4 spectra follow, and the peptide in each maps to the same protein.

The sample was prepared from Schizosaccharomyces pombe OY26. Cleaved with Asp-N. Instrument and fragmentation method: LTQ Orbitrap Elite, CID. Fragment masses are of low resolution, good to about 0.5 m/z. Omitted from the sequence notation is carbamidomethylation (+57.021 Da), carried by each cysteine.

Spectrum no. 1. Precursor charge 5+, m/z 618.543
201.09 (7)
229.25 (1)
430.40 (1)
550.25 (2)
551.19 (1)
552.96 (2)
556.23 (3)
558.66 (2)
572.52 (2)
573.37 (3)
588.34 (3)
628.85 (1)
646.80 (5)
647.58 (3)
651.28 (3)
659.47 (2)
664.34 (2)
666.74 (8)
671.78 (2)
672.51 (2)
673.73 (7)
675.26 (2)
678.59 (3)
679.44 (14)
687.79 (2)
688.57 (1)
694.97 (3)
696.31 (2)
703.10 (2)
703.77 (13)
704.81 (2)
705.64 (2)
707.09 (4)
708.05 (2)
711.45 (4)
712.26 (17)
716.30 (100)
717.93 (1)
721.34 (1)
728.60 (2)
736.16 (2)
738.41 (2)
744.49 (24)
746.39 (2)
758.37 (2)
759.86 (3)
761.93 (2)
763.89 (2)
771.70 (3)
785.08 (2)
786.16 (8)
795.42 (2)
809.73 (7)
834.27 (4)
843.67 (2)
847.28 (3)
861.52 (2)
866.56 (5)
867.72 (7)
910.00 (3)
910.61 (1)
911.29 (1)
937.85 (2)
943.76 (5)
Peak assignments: 550.25 y5; 703.77 y13²⁺; 759.86 y14²⁺; 744.49 y20³⁺; 786.16 b13²⁺; 666.74 b17³⁺; 201.09 a2
Possible identities:
#1 DLFIRITPDKENKILSIRDTGIGMTKN | 0.99

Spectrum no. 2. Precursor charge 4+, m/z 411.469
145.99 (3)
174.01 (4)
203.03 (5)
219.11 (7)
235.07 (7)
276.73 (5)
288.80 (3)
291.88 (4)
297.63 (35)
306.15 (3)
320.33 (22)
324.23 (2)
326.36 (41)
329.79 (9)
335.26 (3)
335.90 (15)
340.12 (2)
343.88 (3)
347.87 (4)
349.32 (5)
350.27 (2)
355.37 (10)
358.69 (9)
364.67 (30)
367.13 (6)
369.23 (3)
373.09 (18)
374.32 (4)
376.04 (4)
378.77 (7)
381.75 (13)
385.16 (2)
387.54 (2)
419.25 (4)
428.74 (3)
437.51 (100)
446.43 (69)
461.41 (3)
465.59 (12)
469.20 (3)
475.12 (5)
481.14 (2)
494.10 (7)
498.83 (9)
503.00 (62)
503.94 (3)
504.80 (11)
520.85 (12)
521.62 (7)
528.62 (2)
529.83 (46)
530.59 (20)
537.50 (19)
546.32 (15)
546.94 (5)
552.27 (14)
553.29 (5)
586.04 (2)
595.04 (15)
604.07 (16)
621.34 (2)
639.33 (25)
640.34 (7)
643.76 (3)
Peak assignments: 552.27 y5; 639.33 y6; 320.33 y6²⁺; 446.43 b7²⁺; 503.00 b8²⁺; 335.90 b8³⁺; 546.32 b9²⁺; 364.67 b9³⁺; 604.07 b10²⁺; 504.80 b13³⁺; 537.50 b9-H2O²⁺; 595.04 b10-H2O²⁺; 437.51 y4 or b7-H2O²⁺; 553.29 y5 iso1; 640.34 y6 iso1
Possible identities:
#1 DKIRYQSLSDPHAL | 0.99

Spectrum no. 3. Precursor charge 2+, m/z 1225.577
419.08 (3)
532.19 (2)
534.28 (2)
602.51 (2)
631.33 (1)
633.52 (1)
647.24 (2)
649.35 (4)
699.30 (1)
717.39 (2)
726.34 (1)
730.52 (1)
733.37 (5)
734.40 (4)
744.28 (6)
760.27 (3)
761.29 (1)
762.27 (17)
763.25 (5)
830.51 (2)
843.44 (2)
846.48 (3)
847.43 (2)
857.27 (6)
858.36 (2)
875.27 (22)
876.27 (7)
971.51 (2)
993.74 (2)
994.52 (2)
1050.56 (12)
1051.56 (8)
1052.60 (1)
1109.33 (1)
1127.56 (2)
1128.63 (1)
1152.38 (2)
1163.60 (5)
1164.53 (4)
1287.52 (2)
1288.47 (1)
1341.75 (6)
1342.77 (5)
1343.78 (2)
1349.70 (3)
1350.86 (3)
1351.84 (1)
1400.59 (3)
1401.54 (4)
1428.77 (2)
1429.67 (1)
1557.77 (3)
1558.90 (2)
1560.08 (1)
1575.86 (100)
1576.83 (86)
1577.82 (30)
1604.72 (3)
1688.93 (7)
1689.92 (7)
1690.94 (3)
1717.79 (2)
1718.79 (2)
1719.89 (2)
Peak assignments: 733.37 y7; 846.48 y8; 1050.56 y10; 1163.60 y11; 1349.70 y12; 1575.86 y14; 1688.93 y15; 762.27 b6; 875.27 b7; 1287.52 b10; 1400.59 b11; 1604.72 b13; 1717.79 b14; 1557.77 y14-H2O; 744.28 b6-H2O; 857.27 b7-H2O; 763.25 b6 iso1; 876.27 b7 iso1; 1051.56 y10 iso1; 1164.53 y11 iso1; 1288.47 b10 iso1; 1350.86 y12 iso1; 1558.90 y14-H2O iso1; 1576.83 y14 iso1; 1689.92 y15 iso1; 1718.79 b14 iso1
Possible identities:
#1 DDCEELIPEWLGFIKGVVDSE | 0.99

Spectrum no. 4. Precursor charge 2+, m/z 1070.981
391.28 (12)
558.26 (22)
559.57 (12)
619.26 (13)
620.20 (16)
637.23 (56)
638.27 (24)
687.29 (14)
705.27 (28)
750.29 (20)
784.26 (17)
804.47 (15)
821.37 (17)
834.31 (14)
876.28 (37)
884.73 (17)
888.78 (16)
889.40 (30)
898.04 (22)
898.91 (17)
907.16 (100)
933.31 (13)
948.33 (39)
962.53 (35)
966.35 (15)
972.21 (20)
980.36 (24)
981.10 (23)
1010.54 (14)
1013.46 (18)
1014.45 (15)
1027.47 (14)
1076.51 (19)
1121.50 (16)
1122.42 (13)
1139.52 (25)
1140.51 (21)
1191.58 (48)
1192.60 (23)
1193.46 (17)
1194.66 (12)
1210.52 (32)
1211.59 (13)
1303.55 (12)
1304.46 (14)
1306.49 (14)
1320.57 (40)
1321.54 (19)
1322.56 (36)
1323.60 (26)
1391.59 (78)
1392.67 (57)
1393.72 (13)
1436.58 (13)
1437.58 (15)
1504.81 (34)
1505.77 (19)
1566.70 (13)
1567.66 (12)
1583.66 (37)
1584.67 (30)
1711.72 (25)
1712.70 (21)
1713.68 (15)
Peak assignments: 558.26 y4; 705.27 y5; 948.33 y7; 1076.51 y8; 1191.58 y9; 1320.57 y10; 1391.59 y11; 1504.81 y12; 1013.46 y16²⁺; 637.23 b5; 750.29 b6; 821.37 b7; 1322.56 b11; 1436.58 b12; 1583.66 b13; 1711.72 b14; 907.16 b15²⁺; 1303.55 y10-NH3; 619.26 b5-H2O; 620.20 b5-NH3; 933.31 b8-NH3; 1304.46 b11-H2O; 1566.70 b13-NH3; 687.29 y5-H2O or y11-H2O²⁺; 638.27 b5 iso1; 1192.60 y9 iso1; 1321.54 y10 iso1; 1323.60 b11 iso1; 1392.67 y11 iso1; 1505.77 y12 iso1; 1567.66 b13-NH3 iso1; 1584.67 b13 iso1; 1712.70 b14 iso1
Possible identities:
#1 DMFNEIAEDKENFKTFY | 0.99

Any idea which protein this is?
Heat shock protein 90 homolog (swo1, P41887).

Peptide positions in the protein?
DKIRYQSLSDPHAL (44-57), DLFIRITPDKENKILSIRDTGIGMTKN (62-88), DDCEELIPEWLGFIKGVVDSE (347-367), DMFNEIAEDKENFKTFY (397-413).

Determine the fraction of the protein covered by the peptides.
Coverage = 79/704 residues = 11%.